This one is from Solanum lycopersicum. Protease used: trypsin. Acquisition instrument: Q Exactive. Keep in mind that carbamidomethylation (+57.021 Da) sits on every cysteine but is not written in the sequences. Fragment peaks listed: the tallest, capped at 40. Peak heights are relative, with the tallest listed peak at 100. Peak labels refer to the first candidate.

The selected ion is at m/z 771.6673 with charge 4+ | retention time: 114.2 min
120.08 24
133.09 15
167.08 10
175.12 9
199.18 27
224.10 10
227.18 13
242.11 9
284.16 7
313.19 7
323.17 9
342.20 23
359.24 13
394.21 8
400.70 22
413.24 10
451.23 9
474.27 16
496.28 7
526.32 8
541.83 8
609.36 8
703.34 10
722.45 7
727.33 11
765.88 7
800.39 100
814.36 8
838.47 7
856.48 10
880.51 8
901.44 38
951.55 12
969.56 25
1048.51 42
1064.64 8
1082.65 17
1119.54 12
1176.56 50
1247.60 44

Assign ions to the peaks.
175.12 (y1); 359.24 (y3); 474.27 (y4); 703.34 (y6); 800.39 (y7); 400.70 (y7^2); 901.44 (y8); 451.23 (y8^2); 1048.51 (y9); 1119.54 (y10); 1176.56 (y11); 1247.60 (y12); 765.88 (y15^2); 227.18 (b2); 342.20 (b3); 526.32 (b5); 969.56 (b10); 1082.65 (b11); 609.36 (b6-H2O); 722.45 (b7-H2O); 880.51 (b9-H2O); 951.55 (b10-H2O); 1064.64 (b11-H2O); 199.18 (a2); 224.10 (internal GPS-H2O); 242.11 (internal GPS); 284.16 (internal PSV); 413.24 (internal IDLA); 120.08 (Imm-F)

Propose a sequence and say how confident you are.
IIDLATLTGAIMVALGPSVAGAFTPNDDLAR
Posterior probability: 99%

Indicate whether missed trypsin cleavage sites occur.
The peptide contains none.

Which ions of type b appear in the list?
b2, b3, b5, b10 and b11.

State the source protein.
Leucine aminopeptidase A1, chloroplastic (LAPA1, Q10712), residues 449 to 479 (other genes whose proteins hold it: 1).

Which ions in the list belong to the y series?
y1, y3, y4, y6, y7, y8, y9, y10, y11, y12 and y15.